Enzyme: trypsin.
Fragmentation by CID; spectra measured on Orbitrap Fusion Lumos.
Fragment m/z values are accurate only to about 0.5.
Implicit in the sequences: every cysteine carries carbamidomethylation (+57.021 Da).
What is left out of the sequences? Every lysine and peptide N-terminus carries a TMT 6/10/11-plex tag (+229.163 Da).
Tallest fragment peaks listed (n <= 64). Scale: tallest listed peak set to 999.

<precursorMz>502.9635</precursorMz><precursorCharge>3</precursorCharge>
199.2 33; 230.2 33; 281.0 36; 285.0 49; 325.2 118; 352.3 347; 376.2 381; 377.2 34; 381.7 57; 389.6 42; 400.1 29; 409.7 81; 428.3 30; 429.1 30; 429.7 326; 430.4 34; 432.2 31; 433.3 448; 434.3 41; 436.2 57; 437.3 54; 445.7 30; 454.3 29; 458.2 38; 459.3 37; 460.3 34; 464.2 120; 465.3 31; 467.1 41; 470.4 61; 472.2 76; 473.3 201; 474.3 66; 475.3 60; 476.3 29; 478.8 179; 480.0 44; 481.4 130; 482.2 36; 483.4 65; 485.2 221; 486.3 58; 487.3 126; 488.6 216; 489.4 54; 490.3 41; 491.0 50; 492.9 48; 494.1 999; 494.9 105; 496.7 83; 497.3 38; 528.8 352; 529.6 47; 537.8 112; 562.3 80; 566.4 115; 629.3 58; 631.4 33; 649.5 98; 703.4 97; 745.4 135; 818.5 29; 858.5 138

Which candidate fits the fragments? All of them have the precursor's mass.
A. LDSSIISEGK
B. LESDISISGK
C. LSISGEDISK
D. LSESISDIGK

Option: A; peptide: LDSSIISEGK.

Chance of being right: 0.99
Matched peaks: y1 = 376.2 | y2 = 433.3 | y3 = 562.3 | y4 = 649.5 | y4(2+) = 325.2 | y5(2+) = 381.7 | b2 = 458.2 | b5 = 745.4 | b6 = 858.5 | b6(2+) = 429.7 | b8(2+) = 537.8 | b9(2+) = 566.4 | y4-H2O = 631.4 | b7-H2O(2+) = 464.2 | b8-H2O(2+) = 528.8 | y1 isotope = 377.2 | y2 isotope = 434.3